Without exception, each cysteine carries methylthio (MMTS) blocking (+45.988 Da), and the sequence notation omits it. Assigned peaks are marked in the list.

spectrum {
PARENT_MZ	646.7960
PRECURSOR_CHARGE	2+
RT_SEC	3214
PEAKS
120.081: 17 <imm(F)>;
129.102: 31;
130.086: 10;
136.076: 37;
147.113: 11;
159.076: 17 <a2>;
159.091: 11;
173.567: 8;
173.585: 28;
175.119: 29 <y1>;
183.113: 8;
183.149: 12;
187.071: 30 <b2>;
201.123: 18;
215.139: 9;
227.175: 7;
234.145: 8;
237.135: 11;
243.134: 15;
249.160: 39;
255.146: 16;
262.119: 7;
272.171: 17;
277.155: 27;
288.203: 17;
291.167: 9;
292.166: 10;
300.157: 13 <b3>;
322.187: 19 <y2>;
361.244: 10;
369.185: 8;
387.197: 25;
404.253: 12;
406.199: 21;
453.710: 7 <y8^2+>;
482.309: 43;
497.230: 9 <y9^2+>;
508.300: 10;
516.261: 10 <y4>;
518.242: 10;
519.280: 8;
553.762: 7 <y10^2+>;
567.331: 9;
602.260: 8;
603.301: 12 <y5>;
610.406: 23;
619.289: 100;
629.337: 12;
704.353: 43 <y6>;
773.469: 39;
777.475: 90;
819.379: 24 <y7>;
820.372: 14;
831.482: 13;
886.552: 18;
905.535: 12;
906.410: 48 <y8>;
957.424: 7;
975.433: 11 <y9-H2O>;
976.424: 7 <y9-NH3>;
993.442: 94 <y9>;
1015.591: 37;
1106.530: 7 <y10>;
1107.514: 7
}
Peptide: DALSSDTSGHFR
Confidence in the match: 99%
Lower-ranked matches: none in contention
Modifications: none; Molecular formula: C53H81N17O21; Calculated monoisotopic mass: 1291.5793 Da; Measured neutral mass: 1291.577 Da; Termini: one end was not made by the enzyme

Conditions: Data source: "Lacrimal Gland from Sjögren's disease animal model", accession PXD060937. The specimen is from Mus musculus. Sample details: material: lacrimal gland; strain: NOR/LtJ (NOD-derived); health: Sjögren's disease model (dry eye); time: 38 weeks of age; extract: urea lysate, S-Trap tryptic digest. Enzymatic digestion was performed using trypsin. Spectra from Orbitrap Fusion ETD, fragmentation method HCD.